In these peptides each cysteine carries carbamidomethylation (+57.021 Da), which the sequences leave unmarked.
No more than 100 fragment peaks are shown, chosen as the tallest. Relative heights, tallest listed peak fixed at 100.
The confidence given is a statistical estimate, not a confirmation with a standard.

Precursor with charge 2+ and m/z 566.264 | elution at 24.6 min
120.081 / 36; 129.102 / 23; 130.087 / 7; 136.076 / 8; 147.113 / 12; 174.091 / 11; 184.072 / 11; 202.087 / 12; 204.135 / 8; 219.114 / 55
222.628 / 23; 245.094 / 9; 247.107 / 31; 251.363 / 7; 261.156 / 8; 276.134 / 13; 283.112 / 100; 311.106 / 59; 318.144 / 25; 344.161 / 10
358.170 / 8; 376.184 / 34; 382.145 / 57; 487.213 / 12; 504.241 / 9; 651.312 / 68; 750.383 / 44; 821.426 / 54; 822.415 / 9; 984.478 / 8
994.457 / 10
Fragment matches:
147.113,y1 +K
204.135,y2 +G
261.156,y3 +G
376.184,y4 +S(fo)
504.241,y5 +Q
651.312,y6 +F
750.383,y7 +V
821.426,y8 +A
984.478,y9 +Y
311.106,b2 +M(ox)Y
382.145,b3 +A
129.102,y1-H2O
130.087,y1-NH3
358.170,y4-H2O
487.213,y5-NH3
247.107,b2-CH4SO
318.144,b3-CH4SO
283.112,a2
276.134,int. FQ
120.081,imm. F
136.076,imm. Y
Likeliest peptide: M(ox)YAVFQS(fo)GGK
Conf.: strong, 90%
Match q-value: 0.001

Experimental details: For digestion, trypsin was used. Fragmentation = HCD.